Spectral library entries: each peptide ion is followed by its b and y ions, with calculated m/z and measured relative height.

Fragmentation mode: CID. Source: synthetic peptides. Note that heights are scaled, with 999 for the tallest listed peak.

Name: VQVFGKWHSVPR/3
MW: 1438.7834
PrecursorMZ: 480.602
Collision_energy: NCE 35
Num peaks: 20
186.124 10 y3(2+)
228.134 250 b2
229.640 30 y4(2+)
272.172 30 y2
298.169 20 y5(2+)
327.203 60 b3
371.240 40 y3
391.209 30 y6(2+)
423.237 10 b7(2+)
455.256 20 y7(2+)
458.272 150 y4
474.271 230 b4
483.767 10 y8(2+)
491.767 40 b8(2+)
535.283 20 b9(2+)
557.301 320 y9(2+)
595.331 30 y5
606.835 999 y10(2+)
670.865 120 y11(2+)
781.410 20 y6

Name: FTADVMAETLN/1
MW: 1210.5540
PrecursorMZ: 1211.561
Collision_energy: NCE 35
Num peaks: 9
534.256 18 b5
665.296 35 b6
678.313 70 y6
736.333 105 b7
777.381 35 y7
865.376 263 b8
892.408 18 y8
966.424 245 b9
1079.508 999 b10

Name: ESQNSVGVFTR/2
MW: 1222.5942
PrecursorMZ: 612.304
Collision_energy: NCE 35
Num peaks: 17
276.167 100 y2
345.140 10 b3
423.235 989 y3
459.183 20 b4
504.267 90 y9(2+)
522.303 100 y4
546.215 50 b5
547.783 20 y10(2+)
579.325 999 y5
645.284 70 b6
678.393 240 y6
702.305 20 b7
765.425 140 y7
801.374 110 b8
879.468 120 y8
948.442 30 b9
1049.490 10 b10

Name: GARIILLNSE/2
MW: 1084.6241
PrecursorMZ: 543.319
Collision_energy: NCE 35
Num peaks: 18
235.092 250 y2
285.167 40 b3
349.135 370 y3
369.255 30 b7(2+)
398.251 50 b4
426.277 50 b8(2+)
462.219 320 y4
469.793 290 b9(2+)
479.290 40 y8(2+)
511.335 470 b5
514.809 20 y9(2+)
575.304 360 y5
624.419 490 b6
688.388 40 y6
737.503 999 b7
801.472 40 y7
851.546 549 b8
938.578 150 b9

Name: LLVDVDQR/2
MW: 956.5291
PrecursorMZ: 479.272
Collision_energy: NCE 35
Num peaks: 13
227.175 420 b2
303.178 140 y2
326.244 100 b3
366.188 140 y6(2+)
418.204 120 y3
422.730 40 y7(2+)
441.271 70 b4
517.273 90 y4
540.339 60 b5
632.300 390 y5
655.366 100 b6
731.368 999 y6
844.452 40 y7

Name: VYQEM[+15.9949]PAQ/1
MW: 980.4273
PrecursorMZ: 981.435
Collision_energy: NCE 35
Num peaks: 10
315.166 90 y3
391.198 30 b3
462.202 90 y4
520.240 30 b4
591.244 70 y5
667.276 999 b5
719.303 90 y6
764.328 40 b6
835.365 569 b7
882.366 30 y7

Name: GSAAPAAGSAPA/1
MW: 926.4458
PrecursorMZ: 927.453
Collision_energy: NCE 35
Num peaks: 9
455.225 40 b6
473.235 30 y6
526.262 50 b7
583.283 30 b8
641.325 210 y8
670.315 110 b9
712.362 40 y9
741.353 999 b10
838.405 50 b11

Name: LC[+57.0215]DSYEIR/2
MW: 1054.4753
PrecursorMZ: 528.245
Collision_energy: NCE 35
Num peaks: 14
175.119 40 y1
274.122 290 b2
288.203 140 y2
389.149 110 b3
417.246 80 y3
471.703 280 y7(2+)
476.181 40 b4
580.309 80 y4
639.244 30 b5
667.341 170 y5
768.287 50 b6
782.368 999 y6
881.371 40 b7
942.399 90 y7

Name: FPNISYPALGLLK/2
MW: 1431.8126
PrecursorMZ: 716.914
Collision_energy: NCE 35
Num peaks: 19
245.128 40 b2
260.197 20 y2
359.171 80 b3
430.302 40 y4
472.255 140 b4
537.832 30 y10(2+)
543.386 40 y5
559.287 50 b5
614.424 20 y6
711.476 80 y7
722.351 20 b6
874.540 310 y8
961.572 999 y9
1003.525 20 b9
1060.546 30 b10
1074.656 160 y10
1173.630 40 b11
1188.699 200 y11
1286.714 30 b12

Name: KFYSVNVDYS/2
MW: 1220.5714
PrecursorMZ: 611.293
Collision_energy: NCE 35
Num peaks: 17
269.113 235 y2
384.140 118 y3
439.234 118 b3
477.240 88 b8(2+)
483.209 118 y4
526.266 88 b4
558.772 999 b9(2+)
597.251 382 y5
625.334 500 b5
696.320 29 y6
739.377 147 b6
783.352 118 y7
838.446 617 b7
946.415 59 y8
953.473 735 b8
1093.484 29 y9
1116.536 176 b9

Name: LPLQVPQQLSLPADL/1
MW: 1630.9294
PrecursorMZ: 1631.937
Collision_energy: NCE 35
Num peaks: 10
551.355 57 b5
776.466 57 b7
904.525 228 b8
1017.609 200 b9
1081.589 628 y10
1104.641 200 b10
1180.657 57 y11
1217.725 999 b11
1385.815 57 b13
1500.842 114 b14

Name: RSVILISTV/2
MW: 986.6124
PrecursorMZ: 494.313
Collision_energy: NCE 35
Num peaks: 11
219.134 95 y2
306.166 500 y3
341.734 71 b6(2+)
419.250 119 y4
435.774 214 b8(2+)
456.293 71 b4
532.334 71 y5
569.377 143 b5
682.461 999 b6
769.493 166 b7
870.541 166 b8

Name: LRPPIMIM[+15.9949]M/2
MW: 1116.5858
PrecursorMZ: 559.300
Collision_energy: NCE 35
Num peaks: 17
232.653 50 b4(2+)
270.192 480 b2
297.094 679 y2
354.715 30 b6(2+)
410.178 200 y3
411.257 140 b7(2+)
464.298 30 b4
484.775 280 b8(2+)
502.758 90 y8(2+)
541.218 480 y4
577.382 210 b5
708.423 290 b6
751.355 20 y6
821.507 899 b7
848.408 999 y7
968.542 50 b8
1004.509 10 y8